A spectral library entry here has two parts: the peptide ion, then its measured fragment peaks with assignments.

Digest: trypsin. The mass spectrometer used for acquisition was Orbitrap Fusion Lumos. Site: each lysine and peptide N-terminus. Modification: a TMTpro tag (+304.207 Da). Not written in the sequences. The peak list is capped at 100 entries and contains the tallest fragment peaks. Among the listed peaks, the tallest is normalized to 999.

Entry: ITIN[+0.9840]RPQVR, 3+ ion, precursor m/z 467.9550
175.118 424 y1
226.816 999
226.832 318
230.170 172
233.180 92
243.425 67
252.658 94
257.161 82 y2-NH3
272.171 134
274.187 69 y2
284.144 69
305.214 186 whole tag
328.203 946 y5^2
341.192 172
362.715 198
376.251 245
376.713 167
385.715 695 y6^2
390.304 138 a1
418.297 414 b1
440.283 132
451.319 532
452.284 125 b5^2
477.129 94
482.273 94 y4-NH3
499.298 798 y4
504.310 71
519.345 403 b2
522.354 305
531.381 100
538.353 77
548.378 72
553.370 119
600.373 197
619.333 416
622.865 345
623.367 559
623.868 682
638.372 201 y5-NH3
650.438 181
655.398 215 y5
736.371 85
745.489 114
747.456 163 b4
752.413 84
753.398 347 y6-NH3
770.423 109 y6
774.450 212
778.460 196
779.484 122
780.472 216
866.482 94 y7-NH3
967.530 342 y8-NH3
1016.197 70
1043.616 84
1065.725 72
Posterior probability: 99%